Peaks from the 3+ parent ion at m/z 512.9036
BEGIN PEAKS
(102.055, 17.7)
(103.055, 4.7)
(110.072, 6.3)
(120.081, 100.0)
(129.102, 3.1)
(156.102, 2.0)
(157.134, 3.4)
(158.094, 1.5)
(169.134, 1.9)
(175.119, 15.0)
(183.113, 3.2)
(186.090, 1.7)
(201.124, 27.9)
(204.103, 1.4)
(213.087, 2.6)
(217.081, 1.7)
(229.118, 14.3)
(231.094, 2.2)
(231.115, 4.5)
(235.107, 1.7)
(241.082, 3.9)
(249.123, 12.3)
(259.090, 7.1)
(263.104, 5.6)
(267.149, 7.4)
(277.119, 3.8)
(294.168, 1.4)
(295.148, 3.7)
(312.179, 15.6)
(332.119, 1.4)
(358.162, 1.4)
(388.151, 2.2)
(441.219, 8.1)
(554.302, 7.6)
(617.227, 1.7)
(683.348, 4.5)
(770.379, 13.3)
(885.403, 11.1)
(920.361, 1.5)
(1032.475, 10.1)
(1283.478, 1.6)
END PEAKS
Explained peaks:
| m/z | ion |
|---|---|
| 120.081 | imm F |
| 201.124 | a2 |
| 102.055 | imm E |
| 312.179 | y2 |
| 175.119 | y1 |
| 229.118 | b2 |
| 770.379 | y6 |
| 249.123 | int EF-CO |
| 885.403 | y7 |
| 1032.475 | y8 |
| 441.219 | y3 |
| 554.302 | y4 |
| 259.090 | int EE |
| 110.072 | imm H |
| 263.104 | int FD |
| 683.348 | y5 |
| 241.082 | int EE-H2O |
| 277.119 | int EF |
| 295.148 | y2-NH3 |
| 217.081 | int SE |
| 235.107 | int FD-CO |
| 158.094 | y1-NH3 |
| 358.162 | b3 |
| 294.168 | y2-H2O |
Peptide matches:
1. VEEFFDSEIEHR [0.99]
Matched intensity: 86% | Backbone bonds with an ion: 10 of 11 | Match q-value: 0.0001 | Protein match: Ferric uptake regulation protein (fur, Q0K703) | Protein positions: 98-109 | Protein's organism: Cupriavidus necator | Measured neutral mass: 1535.689 Da | Order taken from the database: V1-E2

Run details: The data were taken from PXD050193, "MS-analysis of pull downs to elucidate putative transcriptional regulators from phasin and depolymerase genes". The biological source of the sample is Cupriavidus necator H16. Conditions of this sample: strain: Re2058/pCB113 (derived from H16); material: promoter pull-down eluate from crude protein extract; medium: mineral salts medium with canola oil and urea; treatment: promoter DNA pull-down. Digestion enzyme: trypsin. Run on Q Exactive HF. Processing: isotope clusters collapsed and converted to charge 1; other peaks left as measured.